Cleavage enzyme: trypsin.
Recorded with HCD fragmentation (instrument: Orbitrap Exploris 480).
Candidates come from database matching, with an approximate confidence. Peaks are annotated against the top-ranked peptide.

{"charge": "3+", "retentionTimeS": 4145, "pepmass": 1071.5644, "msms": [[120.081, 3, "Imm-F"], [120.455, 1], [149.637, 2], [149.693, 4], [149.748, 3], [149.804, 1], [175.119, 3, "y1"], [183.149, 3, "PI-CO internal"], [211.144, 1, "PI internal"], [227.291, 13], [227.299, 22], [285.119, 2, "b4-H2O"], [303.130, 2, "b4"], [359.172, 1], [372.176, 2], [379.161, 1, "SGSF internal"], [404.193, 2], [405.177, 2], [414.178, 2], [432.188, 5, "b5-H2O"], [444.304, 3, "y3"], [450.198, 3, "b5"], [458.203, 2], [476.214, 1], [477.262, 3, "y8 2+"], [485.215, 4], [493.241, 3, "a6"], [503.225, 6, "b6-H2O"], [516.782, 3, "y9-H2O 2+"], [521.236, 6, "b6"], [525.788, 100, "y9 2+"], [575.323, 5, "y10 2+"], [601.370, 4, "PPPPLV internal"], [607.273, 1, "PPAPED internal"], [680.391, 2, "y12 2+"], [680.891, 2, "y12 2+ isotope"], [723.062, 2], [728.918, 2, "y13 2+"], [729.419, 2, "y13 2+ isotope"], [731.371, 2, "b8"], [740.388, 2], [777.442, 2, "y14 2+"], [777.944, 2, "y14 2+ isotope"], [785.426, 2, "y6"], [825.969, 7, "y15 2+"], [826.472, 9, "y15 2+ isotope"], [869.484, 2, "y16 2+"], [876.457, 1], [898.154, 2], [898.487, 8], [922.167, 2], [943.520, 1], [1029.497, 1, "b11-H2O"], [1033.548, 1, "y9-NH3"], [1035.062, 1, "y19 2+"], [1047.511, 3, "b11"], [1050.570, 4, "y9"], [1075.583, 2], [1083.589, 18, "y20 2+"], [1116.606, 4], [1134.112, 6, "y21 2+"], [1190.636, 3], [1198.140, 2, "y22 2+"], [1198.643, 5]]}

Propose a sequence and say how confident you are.
* ASGSFAPISQTPPSFSPPPPLVPPAPEDLRR, probability 0.99

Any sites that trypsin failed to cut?
Cleavage did not occur after R30; the total is 1.

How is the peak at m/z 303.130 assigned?
The peak at m/z 303.130 is assigned to b4, which represents the first 4 residues (ASGS), charge 1+.